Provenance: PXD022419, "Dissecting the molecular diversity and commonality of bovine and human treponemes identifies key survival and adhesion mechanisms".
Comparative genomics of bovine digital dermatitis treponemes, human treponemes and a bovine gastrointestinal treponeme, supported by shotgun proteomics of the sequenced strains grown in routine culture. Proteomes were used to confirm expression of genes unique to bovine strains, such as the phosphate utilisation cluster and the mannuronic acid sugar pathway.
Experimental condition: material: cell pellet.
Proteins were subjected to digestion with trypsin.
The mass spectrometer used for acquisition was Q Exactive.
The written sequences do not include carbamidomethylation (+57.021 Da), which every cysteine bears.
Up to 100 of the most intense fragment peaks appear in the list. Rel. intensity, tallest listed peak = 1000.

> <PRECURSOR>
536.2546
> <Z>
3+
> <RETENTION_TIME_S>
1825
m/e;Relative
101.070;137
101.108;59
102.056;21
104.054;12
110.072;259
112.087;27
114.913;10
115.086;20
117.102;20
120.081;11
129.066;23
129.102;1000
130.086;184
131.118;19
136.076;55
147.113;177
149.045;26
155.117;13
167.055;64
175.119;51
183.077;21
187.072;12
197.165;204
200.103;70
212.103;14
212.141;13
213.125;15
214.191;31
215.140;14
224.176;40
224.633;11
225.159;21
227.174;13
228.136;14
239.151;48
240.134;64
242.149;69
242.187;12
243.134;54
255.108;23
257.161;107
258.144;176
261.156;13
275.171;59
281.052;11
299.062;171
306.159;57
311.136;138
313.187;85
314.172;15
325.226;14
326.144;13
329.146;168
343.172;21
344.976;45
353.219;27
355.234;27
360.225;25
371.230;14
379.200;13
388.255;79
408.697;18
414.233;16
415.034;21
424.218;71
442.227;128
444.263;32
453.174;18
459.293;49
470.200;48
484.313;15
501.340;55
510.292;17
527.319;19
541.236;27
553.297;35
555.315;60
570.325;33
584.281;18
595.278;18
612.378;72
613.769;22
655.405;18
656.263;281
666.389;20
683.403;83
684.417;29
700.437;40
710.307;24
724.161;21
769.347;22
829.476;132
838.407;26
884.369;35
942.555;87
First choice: [Gln->pyro-Glu]-QSDRADIDADRYAK (prob. 99%)
Modified residues: cyclisation to pyroglutamate on the N-terminus; Chemical formula: C66H103N21O26; Explained intensity: 36%; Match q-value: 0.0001; Measured neutral mass: 1605.742 Da; Stretches of unproven order: Q1-R4, A9-R11, Y12-A13
Annotated peaks: y1+ 147.113 | y7+ 838.407 | b4+ 470.200 | b5+ 541.236 | b6+ 656.263 | b7+ 769.347 | b8+ 884.369 | b11++ 613.769 | y1-H2O+ 129.102 | y1-NH3+ 130.086 | b4-NH3+ 453.174 | imm Q 101.070 | imm K 101.108 | imm R-NH3 112.087 | imm Y 136.076
Likely also present: KIEAQLLQK/2 at m/z 535.83, with b2+ 242.187 | y2+ 275.171 | b3+ 371.230 | y3+ 388.255 | y4+ 501.340 | b5+ 570.325 | b6+ 683.403 | y6+ 700.437 | y7+ 829.476 | y8+ 942.555